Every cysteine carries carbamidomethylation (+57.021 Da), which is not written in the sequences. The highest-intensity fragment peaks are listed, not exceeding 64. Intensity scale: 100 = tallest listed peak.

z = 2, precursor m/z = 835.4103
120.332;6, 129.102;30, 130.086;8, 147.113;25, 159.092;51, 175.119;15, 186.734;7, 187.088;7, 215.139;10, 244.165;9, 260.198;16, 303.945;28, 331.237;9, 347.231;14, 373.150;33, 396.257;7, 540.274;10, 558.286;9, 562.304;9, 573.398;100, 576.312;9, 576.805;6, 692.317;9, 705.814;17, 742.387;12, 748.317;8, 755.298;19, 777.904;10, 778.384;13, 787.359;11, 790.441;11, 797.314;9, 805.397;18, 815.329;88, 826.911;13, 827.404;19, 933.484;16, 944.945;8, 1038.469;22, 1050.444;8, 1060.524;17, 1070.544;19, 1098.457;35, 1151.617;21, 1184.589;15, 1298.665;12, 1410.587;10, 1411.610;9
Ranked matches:
#1 DAWLNHKNECAAIK (high)
PTMs: only the fixed ones; Monoisotopic mass: 1668.8042 Da; Share of listed intensity explained: 35%; Backbone bonds with an ion: 11 of 13; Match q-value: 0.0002; Protein's organism: Mus musculus; Precursor neutral mass: 1668.806 Da; Order not fixed by the main ion series: N8-E9, C10-A11
Fragment annotation:
y1-H2O: 129.102
y1-NH3: 130.086
y1: 147.113
imm(W): 159.092
y2: 260.198
y3: 331.237
b3: 373.150
y5: 562.304
b12^2+: 705.814
y12^2+: 742.387
y13^2+: 777.904
y7: 805.397
precursor-NH3^2+: 826.911
y8: 933.484
y9: 1070.544
y10: 1184.589

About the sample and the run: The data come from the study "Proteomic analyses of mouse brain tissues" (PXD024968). Sample organism: Mus musculus. The digest was prepared with trypsin. Instrument used: Q Exactive HF. Fragmentation used: HCD.